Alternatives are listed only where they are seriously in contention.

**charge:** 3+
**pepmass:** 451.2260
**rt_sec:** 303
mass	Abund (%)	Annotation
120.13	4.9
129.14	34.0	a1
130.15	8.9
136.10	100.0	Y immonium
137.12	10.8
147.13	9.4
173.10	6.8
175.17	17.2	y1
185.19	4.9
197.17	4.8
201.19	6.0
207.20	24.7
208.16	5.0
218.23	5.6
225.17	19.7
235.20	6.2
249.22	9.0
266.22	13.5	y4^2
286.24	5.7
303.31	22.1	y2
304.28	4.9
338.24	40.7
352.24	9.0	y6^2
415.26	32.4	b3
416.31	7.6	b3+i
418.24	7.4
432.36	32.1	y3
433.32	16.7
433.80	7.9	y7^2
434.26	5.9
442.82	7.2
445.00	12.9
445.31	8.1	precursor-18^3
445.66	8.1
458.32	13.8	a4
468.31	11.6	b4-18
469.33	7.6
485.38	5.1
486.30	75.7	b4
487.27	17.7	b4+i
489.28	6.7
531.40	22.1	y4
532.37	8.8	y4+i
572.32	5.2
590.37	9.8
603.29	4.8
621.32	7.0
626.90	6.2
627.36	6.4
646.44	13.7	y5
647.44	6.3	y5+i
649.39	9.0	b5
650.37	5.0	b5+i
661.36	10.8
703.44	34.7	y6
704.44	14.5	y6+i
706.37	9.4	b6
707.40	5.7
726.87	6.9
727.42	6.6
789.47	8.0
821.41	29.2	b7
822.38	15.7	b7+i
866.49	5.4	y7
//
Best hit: REEAYGDVEKR [99%]
Modifications: none
Molecular formula: C56H90N18O21
Calculated mass: 1350.6528 Da
Intensity explained: 63%
Cleavages seen: 8 of 10
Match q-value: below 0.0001
Protein: AAA family ATPase, CDC48 subfamily (Nmar_1223, A9A5W4)
Protein positions: 288-298
Species: Nitrosopumilus maritimus

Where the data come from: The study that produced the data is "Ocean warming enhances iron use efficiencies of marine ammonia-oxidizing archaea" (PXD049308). Sample organism: Nitrosopumilus maritimus SCM1. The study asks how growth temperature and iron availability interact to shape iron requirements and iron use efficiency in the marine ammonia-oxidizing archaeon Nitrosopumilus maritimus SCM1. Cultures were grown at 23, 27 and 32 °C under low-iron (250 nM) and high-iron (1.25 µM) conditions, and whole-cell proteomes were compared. Conditions of this sample: strain: SCM1; material: whole cells; medium: trace metal clean medium with 1 mM ammonia. Proteolysis: trypsin. Acquisition was done on Orbitrap Fusion. Fragment masses are of low resolution, good to about 0.5 m/z.